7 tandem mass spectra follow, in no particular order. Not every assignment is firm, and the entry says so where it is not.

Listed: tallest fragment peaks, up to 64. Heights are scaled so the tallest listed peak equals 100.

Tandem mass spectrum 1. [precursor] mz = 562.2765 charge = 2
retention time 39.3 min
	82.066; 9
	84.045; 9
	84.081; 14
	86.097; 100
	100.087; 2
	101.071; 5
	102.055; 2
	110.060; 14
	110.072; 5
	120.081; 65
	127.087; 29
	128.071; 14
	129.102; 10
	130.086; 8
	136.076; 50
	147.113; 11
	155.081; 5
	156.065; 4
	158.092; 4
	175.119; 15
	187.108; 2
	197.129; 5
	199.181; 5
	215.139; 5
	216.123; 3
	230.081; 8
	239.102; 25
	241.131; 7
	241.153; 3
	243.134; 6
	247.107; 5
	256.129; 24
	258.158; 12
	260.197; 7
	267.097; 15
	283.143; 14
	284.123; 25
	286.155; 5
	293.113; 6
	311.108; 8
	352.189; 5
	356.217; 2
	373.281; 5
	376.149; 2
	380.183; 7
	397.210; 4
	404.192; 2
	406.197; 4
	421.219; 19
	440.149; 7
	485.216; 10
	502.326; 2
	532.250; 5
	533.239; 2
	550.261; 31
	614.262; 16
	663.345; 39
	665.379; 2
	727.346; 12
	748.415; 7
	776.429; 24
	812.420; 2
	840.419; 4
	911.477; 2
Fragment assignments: y1 at 175.119; y3 at 485.216; y4 at 614.262; y5 at 727.346; y6 at 840.419; b1 at 155.081; b2 at 284.123; b3 at 397.210; y1-NH3 at 158.092; y2-CH4SO at 258.158; y3-CH4SO at 421.219; y4-CH4SO at 550.261; y5-CH4SO at 663.345; y6-CH4SO at 776.429; b2-NH3 at 267.097; b3-NH3 at 380.183; a1 at 127.087; a2 at 256.129; internal-EL-CO at 215.139; internal-EL at 243.134; internal-EY at 293.113; internal-YM[Oxidation] at 311.108; internal-ELL at 356.217; internal-LEY at 406.197; internal-EYM[Oxidation] at 440.149; E-H2O immonium at 84.045; L/I immonium at 86.097; Q immonium at 101.071; E immonium at 102.055; Y immonium at 136.076
Best candidate: [Delta:H(2)C(2)]-QELLEYM[Oxidation]R - probable
Modifications: an acetaldehyde adduct on the N-terminus and oxidation on M7 | Error: +0.4 ppm | Bond coverage: 6 of 7 | Measured neutral mass: 1122.538 Da

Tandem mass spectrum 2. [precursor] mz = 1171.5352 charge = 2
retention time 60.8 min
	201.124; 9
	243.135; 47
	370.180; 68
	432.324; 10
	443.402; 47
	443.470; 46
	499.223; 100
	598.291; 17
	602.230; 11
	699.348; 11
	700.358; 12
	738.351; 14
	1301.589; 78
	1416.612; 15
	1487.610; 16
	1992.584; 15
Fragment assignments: y12 at 1301.589; y13 at 1416.612; b3 at 370.180; b4 at 499.223; b5 at 598.291; b6 at 699.348; b7-H2O at 738.351; internal-VT at 201.124; internal-LE at 243.135
Best candidate: C[Pyro-carbamidomethyl]LLEVTGVADPTGC[Carbamidomethyl]GEGFSYVK - possible
Measured neutral mass: 2341.056 Da

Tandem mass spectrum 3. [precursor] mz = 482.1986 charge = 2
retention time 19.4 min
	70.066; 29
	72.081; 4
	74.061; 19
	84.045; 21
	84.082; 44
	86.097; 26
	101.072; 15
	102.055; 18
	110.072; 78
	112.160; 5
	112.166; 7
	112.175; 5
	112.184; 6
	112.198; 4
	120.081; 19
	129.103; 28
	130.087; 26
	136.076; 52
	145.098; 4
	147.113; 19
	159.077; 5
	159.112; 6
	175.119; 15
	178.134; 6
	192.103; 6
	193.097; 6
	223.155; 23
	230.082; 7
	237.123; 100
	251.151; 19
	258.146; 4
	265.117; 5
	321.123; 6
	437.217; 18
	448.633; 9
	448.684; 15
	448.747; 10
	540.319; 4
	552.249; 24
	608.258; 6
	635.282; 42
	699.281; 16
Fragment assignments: y1 at 175.119; y3 at 437.217; y4 at 552.249; y5 at 699.281; b2 at 265.117; y2-NH3 at 321.123; y5-CH4SO at 635.282; a1 at 74.061; a2 at 237.123; V immonium at 72.081; Y immonium at 136.076
Best candidate: TYM[Oxidation]DVM[Dioxidation]R - likely
Measured neutral mass: 962.383 Da

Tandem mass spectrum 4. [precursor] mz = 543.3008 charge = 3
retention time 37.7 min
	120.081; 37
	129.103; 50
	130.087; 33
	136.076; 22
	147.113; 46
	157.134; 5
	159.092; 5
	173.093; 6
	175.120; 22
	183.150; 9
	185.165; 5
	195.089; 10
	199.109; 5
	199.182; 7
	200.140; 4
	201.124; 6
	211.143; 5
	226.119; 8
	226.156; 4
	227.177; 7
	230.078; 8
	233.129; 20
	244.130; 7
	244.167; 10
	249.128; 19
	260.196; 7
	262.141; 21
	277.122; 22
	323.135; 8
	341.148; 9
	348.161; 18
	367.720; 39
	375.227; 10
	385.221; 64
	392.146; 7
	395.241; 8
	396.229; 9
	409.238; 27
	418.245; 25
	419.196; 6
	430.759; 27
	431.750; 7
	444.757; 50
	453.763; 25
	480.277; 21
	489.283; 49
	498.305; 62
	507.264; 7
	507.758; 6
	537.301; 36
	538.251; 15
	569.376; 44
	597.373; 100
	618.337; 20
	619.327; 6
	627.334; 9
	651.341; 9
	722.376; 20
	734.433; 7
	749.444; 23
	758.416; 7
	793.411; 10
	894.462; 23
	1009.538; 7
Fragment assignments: y1 at 147.113; y2 at 262.141; y3 at 375.227; y4 at 538.251; y5 at 651.341; y6 at 722.376; y7 at 793.411; y8 at 894.462; b3 at 385.221; b4 at 498.305; b5 at 597.373; b6 at 734.433; b6++ at 367.720; b7++ at 418.245; b8++ at 453.763; b9++ at 489.283; b11++ at 627.334; y1-H2O at 129.103; y1-NH3 at 130.087; y2-H2O at 244.130; y9-H2O++ at 507.264; b7-H2O++ at 409.238; b8-H2O++ at 444.757; b9-H2O++ at 480.277; b11-H2O++ at 618.337; a5 at 569.376; precursor-H2O+++ at 537.301; internal-TA at 173.093; internal-LM[Dioxidation]-CO at 249.128; internal-LM[Dioxidation] at 277.122; internal-ALM[Dioxidation] at 348.161; internal-M[Dioxidation]LD at 392.146; internal-AALM[Dioxidation] at 419.196
Best candidate: RLDLVHTAALM[Dioxidation]LDK - probable
Modifications: dioxidation on M11 | Error: +2.6 ppm | Bond coverage: 11 of 13 | Measured neutral mass: 1626.881 Da

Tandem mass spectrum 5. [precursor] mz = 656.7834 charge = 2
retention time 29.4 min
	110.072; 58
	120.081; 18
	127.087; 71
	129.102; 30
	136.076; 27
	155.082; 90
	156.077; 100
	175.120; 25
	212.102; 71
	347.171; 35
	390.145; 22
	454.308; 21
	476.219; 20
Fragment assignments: y1 at 156.077; y3 at 390.145; b2 at 155.082; b3 at 212.102; b5 at 476.219; a2 at 127.087; H immonium at 110.072; Y immonium at 136.076
Best candidate: GPGYTQYGVSM[Oxidation]H - possible
Measured neutral mass: 1311.552 Da

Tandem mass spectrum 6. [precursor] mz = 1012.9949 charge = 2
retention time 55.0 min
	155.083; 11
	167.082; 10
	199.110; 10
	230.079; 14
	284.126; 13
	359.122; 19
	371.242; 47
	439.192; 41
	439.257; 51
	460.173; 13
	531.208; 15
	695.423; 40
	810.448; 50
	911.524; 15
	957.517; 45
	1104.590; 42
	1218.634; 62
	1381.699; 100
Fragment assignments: y3 at 371.242; y6 at 695.423; y7 at 810.448; y8 at 957.517; y9 at 1104.590; y10 at 1218.634; y11 at 1381.699; b5 at 531.208; b2-H2O at 155.083; b3-H2O at 284.126; internal-ND at 230.079; internal-END at 359.122; internal-TEND at 460.173
Best candidate: ATENDIYNFFS[Formyl]PLNPVR - probable
Modifications: formylation on S11 | Error: +5.6 ppm | Bond coverage: 8 of 16 | Measured neutral mass: 2023.975 Da

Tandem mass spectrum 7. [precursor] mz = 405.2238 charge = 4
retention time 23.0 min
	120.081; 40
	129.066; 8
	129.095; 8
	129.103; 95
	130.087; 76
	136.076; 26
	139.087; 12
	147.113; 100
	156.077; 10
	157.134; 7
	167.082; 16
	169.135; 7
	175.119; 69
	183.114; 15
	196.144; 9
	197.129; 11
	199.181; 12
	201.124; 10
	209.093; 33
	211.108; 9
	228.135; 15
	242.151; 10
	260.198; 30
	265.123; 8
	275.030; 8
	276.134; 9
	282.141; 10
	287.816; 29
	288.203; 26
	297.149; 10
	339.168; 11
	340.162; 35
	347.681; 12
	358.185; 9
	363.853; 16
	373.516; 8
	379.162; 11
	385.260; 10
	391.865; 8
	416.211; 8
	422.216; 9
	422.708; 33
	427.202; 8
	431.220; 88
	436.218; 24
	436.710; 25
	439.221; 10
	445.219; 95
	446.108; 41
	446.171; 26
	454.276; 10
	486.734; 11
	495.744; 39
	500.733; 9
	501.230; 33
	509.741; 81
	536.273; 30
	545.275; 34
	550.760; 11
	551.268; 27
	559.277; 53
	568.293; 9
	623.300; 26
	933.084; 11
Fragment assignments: y1 at 147.113; y2 at 260.198; b8++ at 445.219; b8+++ at 297.149; b9++ at 509.741; b9+++ at 340.162; b10++ at 559.277; b11++ at 623.300; y1-H2O at 129.103; y1-NH3 at 130.087; b2-NH3 at 209.093; b5-NH3++ at 276.134; b8-H2O++ at 436.218; b8-NH3++ at 436.710; b9-H2O++ at 500.733; b9-NH3++ at 501.230; b10-NH3++ at 550.760; internal-VQ at 228.135; internal-QI at 242.151
Best candidate: KN[Ammonia-loss]GERPSHEVQIIK - likely
Measured neutral mass: 1616.866 Da

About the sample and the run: Sample source (organism): Homo sapiens. Sample conditions: strain: Flp-In T-REx HEK293; material: cell lysate; genotype: stable expression of EGFP-CALCOCO1; treatment: bait: EGFP-CALCOCO1; extract: GFP immunoprecipitate. Protease: trypsin. Recorded with HCD fragmentation (instrument: Q Exactive).